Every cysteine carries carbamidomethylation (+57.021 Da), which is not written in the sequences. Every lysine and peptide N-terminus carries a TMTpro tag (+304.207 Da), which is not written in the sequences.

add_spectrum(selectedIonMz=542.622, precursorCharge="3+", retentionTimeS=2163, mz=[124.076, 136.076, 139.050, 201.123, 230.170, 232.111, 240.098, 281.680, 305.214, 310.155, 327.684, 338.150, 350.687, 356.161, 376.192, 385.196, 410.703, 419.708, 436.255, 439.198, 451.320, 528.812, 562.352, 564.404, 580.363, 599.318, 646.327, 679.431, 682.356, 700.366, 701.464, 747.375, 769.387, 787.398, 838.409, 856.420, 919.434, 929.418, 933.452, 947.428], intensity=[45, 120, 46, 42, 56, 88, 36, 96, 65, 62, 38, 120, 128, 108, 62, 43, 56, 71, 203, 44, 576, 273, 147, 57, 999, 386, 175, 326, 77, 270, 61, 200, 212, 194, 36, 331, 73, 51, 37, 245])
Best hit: MYTSCVEK
Posterior probability: 0.99
Runners-up: none in contention
Chemical formula: C58[13C]14H118N12[15N]4O21S2; Share of listed intensity explained: 65%; Backbone bonds with an ion: 7 of 7; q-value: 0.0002; From protein: Ubiquinol-cytochrome c reductase complex assembly factor 1 (Uqcc1, Q9CWU6); Protein's organism: Mus musculus; Neutral mass: 1624.844 Da; Stretches of unproven order: none
Peak annotations: y2 at 580.363, y1 at 451.320, b2 at 599.318, y3 at 679.431, b3 at 700.366, b5 at 947.428, b4-H2O at 769.387, b1 at 436.255, b4 at 787.398, y2-H2O at 562.352, immonium Y at 136.076, y2-H2O 2+ at 281.680, b3-H2O at 682.356, a5 at 919.434, tag ion at 305.214, b5-H2O at 929.418

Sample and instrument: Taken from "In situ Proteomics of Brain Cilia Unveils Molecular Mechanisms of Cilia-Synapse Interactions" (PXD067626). Species of origin: Mus musculus. Sample conditions: extract: streptavidin-enriched biotinylated proteins; fraction: fraction 6. Protein digestion was performed with trypsin. Tandem mass spectra were obtained by HCD.